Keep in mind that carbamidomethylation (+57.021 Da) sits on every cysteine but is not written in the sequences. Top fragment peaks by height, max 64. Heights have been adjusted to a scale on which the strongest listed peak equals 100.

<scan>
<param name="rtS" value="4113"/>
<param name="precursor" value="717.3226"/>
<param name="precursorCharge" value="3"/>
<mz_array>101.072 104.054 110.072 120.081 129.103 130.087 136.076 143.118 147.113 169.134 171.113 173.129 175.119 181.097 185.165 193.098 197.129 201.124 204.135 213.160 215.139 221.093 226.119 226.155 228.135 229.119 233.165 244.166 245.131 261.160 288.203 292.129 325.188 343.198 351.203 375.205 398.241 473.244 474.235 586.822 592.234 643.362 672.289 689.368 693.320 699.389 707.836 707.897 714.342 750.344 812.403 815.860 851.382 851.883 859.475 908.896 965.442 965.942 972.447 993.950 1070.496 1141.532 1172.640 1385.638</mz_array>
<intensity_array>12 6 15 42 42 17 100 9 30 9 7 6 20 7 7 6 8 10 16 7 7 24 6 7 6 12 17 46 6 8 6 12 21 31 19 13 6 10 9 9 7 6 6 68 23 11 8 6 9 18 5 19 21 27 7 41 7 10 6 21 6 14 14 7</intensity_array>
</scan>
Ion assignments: 147.113 -> y1, 204.135 -> y2, 351.203 -> y3, 1385.638 -> y12, 693.320 -> y12^2, 750.344 -> y13^2, 815.860 -> y14^2, 851.382 -> y15^2, 908.896 -> y16^2, 965.442 -> y17^2, 993.950 -> y18^2, 221.093 -> b2, 129.103 -> y1-18, 130.087 -> y1-17, 193.098 -> a2, 143.118 -> internal GI-28, 171.113 -> internal GI, 201.124 -> internal ID-28, 229.119 -> internal ID, 104.054 -> immonium M, 120.081 -> immonium F, 136.076 -> immonium Y, 851.883 -> y15^2 isotope, 965.942 -> y17^2 isotope
Proposed peptide: YGIDAMNPSSRDDFTEFGK (high, 99%)
Intensity explained: 52% | Protein: Eukaryotic translation initiation factor 3 subunit J (EIF3J, O75822) | Residues: 143-161 | Organism: Homo sapiens | Neutral mass: 2148.946 Da

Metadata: Organism of origin: Homo sapiens. Sample conditions: material: bladder tissue; method: LC-MS/MS, Q Exactive HF. Method used for fragmentation: HCD.